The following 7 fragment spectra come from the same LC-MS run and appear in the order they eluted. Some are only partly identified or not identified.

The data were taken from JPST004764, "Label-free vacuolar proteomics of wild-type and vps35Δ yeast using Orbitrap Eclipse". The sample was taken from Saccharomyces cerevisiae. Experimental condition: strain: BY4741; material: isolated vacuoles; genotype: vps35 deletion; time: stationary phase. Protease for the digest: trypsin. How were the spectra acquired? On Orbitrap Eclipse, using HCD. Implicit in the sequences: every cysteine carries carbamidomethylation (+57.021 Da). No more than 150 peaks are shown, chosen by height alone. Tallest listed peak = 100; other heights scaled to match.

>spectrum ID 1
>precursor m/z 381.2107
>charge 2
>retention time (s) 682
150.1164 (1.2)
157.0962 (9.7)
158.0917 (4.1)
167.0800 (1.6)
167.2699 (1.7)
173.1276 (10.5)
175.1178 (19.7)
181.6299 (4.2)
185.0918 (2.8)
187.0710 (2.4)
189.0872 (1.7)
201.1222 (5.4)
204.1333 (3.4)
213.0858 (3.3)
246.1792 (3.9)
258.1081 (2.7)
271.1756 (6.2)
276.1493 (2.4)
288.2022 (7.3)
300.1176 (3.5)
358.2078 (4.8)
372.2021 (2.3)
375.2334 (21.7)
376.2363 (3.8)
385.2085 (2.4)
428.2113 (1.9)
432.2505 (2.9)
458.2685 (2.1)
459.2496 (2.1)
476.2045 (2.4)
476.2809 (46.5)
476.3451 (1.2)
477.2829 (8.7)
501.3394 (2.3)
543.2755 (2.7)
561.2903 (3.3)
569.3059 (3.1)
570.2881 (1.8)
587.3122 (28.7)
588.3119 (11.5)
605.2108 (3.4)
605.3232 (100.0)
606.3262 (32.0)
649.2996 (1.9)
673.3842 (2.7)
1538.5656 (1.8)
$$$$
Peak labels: no assignments
Match: no peptide assigned

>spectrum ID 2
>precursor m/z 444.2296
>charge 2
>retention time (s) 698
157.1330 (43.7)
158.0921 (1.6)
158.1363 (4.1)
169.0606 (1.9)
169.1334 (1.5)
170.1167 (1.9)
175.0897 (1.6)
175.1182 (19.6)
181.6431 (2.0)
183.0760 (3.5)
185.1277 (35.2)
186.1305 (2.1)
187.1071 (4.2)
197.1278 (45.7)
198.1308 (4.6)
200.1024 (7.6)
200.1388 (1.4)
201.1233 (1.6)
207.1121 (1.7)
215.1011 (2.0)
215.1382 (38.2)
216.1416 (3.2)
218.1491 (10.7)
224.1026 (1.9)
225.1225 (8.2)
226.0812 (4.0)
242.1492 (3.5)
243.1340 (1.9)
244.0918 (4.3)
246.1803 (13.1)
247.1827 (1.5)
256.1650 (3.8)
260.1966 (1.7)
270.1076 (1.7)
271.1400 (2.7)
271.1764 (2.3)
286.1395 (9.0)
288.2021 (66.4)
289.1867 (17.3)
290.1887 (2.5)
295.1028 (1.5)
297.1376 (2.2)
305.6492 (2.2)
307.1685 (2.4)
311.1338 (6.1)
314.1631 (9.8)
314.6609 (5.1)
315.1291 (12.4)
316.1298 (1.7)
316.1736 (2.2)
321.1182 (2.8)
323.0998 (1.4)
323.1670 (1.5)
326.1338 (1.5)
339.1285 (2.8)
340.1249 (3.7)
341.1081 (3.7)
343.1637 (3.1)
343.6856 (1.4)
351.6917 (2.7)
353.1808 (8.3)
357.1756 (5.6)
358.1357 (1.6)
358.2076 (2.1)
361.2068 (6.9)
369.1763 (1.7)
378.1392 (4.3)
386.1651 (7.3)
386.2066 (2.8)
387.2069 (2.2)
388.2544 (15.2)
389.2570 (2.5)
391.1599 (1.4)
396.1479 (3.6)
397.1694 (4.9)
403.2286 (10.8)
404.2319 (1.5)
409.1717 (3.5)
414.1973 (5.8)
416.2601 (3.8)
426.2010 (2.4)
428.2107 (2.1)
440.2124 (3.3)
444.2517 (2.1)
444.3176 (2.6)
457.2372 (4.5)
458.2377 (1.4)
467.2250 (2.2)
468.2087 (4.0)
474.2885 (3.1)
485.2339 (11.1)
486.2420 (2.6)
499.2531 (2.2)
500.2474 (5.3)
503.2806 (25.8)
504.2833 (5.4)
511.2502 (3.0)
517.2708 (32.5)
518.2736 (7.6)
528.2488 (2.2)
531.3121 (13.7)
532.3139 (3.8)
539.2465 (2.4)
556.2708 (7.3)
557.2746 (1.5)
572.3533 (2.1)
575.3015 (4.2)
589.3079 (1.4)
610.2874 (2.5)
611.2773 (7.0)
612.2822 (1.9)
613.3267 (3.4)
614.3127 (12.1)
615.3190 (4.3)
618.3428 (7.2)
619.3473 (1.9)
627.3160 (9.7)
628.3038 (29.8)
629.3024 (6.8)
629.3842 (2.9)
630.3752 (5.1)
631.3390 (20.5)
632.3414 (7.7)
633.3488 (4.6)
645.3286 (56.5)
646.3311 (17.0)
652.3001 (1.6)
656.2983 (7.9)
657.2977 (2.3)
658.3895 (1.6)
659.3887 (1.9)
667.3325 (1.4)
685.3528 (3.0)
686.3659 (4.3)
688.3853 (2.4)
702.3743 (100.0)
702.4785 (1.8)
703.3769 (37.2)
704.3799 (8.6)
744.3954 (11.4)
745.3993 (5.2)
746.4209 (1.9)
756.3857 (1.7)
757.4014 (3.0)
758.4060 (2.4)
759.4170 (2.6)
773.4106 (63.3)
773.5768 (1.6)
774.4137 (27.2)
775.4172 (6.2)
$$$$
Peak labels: 175.1182 -> y1, 288.2021 -> y2, 403.2286 -> y3, 517.2708 -> y4, 645.3286 -> y5, 323.1670 -> y5++, 243.1340 -> b2, 485.2339 -> b4, 158.0921 -> y1-NH3, 271.1764 -> y2-NH3, 386.2066 -> y3-NH3, 500.2474 -> y4-NH3, 627.3160 -> y5-H2O, 628.3038 -> y5-NH3, 314.1631 -> y5-H2O++, 225.1225 -> b2-H2O, 353.1808 -> b3-H2O, 467.2250 -> b4-H2O, 468.2087 -> b4-NH3, 215.1382 -> a2, 457.2372 -> a4, 358.1357 -> int QND, 216.1416 -> a2 iso1, 404.2319 -> y3 iso1, 458.2377 -> a4 iso1, 486.2420 -> b4 iso1, 518.2736 -> y4 iso1, 629.3024 -> y5-NH3 iso1, 646.3311 -> y5 iso1
Match: EIQNDIR
Certainty: 0.80
Other contenders: anything else, probability 0.20
Probably mixed in: GAAIVEAEK (2+), giving 200.1024 -> b3, 575.3015 -> y5, 688.3853 -> y6, 759.4170 -> y7

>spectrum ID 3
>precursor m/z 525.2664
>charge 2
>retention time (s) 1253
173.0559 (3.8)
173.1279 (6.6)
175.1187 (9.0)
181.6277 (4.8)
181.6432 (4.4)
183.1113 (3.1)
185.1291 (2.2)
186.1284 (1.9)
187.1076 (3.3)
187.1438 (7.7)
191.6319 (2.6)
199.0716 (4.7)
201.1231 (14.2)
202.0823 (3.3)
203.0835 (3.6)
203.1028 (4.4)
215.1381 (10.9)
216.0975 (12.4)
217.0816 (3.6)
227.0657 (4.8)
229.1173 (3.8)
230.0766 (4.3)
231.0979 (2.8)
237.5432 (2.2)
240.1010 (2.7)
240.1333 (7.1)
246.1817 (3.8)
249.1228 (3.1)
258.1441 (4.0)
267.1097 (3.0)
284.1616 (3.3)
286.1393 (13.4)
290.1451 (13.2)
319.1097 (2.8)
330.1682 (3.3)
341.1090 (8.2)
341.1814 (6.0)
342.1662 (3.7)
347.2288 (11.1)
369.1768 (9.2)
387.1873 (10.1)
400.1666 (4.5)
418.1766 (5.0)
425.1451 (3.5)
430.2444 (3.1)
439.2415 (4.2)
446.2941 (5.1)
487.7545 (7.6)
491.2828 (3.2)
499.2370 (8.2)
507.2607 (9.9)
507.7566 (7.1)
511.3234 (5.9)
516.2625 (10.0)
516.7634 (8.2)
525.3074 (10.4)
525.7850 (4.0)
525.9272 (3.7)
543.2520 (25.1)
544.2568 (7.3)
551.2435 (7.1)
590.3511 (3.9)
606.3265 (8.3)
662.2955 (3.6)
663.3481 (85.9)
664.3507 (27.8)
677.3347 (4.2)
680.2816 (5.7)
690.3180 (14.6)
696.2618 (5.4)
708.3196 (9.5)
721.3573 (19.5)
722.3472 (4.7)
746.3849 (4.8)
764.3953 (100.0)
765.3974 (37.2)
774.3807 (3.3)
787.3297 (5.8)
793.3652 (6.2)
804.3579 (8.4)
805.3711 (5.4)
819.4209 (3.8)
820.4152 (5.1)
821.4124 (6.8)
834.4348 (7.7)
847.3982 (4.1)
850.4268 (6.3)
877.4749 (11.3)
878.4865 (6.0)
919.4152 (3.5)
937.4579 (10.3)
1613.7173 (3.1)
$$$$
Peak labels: no assignments
Match: unidentified

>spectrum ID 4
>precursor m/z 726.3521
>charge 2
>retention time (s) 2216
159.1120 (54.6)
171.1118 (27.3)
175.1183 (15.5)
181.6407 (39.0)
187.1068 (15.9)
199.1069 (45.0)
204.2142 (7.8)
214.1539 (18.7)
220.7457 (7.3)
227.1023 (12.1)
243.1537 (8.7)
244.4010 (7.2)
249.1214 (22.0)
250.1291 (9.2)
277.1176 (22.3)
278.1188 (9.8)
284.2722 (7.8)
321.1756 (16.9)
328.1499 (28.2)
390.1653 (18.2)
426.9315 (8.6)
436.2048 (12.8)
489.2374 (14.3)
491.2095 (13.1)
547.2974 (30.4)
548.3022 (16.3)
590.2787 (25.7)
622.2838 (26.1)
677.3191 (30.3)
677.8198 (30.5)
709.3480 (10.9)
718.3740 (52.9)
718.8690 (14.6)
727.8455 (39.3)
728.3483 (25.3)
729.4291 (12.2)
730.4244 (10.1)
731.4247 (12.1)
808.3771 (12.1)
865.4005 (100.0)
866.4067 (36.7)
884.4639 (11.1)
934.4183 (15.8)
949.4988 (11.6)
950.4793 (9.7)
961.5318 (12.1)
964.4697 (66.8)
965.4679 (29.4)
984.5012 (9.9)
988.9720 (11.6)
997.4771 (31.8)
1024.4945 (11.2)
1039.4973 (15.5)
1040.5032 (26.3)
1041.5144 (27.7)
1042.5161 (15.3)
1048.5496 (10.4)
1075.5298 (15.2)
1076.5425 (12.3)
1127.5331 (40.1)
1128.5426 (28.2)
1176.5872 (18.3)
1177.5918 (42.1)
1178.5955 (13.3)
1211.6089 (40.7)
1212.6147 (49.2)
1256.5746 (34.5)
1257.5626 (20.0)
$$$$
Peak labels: no assignments
Match: no peptide assigned

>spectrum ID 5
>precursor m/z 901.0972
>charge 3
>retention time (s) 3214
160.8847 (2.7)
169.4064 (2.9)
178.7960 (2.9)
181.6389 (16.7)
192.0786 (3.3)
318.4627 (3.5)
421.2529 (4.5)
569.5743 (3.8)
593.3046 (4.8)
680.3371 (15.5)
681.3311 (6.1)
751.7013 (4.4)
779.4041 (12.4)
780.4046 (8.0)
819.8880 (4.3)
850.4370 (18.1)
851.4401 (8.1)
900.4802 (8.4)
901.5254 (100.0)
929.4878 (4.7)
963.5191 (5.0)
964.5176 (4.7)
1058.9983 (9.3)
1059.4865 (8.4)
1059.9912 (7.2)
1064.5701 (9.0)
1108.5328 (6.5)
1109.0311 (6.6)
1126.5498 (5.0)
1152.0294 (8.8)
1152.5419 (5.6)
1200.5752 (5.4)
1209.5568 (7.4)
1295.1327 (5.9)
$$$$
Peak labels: no assignments
Match: not identified

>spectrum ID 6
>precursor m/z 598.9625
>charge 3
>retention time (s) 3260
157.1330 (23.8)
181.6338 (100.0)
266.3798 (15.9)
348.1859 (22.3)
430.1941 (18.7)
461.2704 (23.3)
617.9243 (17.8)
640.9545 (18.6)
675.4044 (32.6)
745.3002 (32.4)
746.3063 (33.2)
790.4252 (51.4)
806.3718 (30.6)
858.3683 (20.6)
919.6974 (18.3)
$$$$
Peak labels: 348.1859 -> y3, 461.2704 -> y4, 675.4044 -> y6, 790.4252 -> y7, 745.3002 -> b6, 858.3683 -> b7
Match: M[Oxidation]HESIMLFDTLLNSK
Certainty: 0.70
Other contenders: MHESIM[Oxidation]LFDTLLNSK, probability 0.15

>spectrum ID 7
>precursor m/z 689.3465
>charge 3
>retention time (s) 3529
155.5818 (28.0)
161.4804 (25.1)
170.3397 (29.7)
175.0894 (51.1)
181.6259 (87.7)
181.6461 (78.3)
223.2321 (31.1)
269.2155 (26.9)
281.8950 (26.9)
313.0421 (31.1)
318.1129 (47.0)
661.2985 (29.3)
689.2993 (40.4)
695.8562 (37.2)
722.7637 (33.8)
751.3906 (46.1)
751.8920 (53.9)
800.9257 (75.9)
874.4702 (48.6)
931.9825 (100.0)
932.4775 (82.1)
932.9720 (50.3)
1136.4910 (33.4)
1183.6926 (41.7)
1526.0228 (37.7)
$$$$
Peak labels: no assignments
Match: unassigned